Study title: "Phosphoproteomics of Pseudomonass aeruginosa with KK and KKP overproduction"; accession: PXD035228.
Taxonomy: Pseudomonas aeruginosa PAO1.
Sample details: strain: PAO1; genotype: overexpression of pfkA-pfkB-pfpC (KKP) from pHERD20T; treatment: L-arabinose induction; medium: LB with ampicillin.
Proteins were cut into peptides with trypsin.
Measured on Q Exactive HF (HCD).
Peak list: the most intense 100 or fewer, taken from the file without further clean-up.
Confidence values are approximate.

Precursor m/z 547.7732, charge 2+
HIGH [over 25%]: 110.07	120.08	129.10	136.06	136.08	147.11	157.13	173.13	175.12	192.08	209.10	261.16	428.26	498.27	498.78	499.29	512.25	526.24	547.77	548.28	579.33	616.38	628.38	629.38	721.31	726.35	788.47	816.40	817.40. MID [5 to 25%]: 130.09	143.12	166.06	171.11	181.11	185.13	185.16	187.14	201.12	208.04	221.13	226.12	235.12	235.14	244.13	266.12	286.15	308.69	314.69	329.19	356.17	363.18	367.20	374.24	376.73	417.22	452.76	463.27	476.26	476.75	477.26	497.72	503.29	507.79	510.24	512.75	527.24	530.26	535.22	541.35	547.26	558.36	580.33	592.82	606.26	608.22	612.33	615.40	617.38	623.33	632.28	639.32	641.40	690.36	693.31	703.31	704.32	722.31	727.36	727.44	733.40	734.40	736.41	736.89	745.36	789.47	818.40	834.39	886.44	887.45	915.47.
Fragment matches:
147.11,y1 +K
261.16,y2 +N
374.24,y3 +L
558.36,y5 +AI
886.44,y7 +FT(ph)
512.25,y8 2+ +H
209.10,b2 +AH
356.17,b3 +F
608.22,b5 +T(ph)A
721.31,b6 +I
834.39,b7 +L
129.10,y1-H2O
130.09,y1-NH3
244.13,y2-NH3
641.40,y6-H3PO4
788.47,y7-H3PO4
463.27,y8-H3PO4 2+
510.24,b5-H3PO4
623.33,b6-H3PO4
736.41,b7-H3PO4
181.11,a2
693.31,a6
498.78,precursor-H3PO4 2+
547.77,precursor 2+
110.07,imm H
120.08,imm F
512.75,y8 2+ isotope
548.28,precursor 2+ isotope
722.31,b6 isotope
789.47,y7-H3PO4 isotope
887.45,y7 isotope
Candidate: AHFT(ph)AILNK
ID confidence: high, 99%
Also possible: nothing close
PTMs: phosphorylation on T4; Calculated mass: 1093.5321 Da; Intensity explained: 41%; Cleavages seen: 8 of 8; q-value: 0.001; Protein: RNA polymerase-binding transcription factor DksA (dksA, G3XD14); Location: 35-43; Order taken from the database: none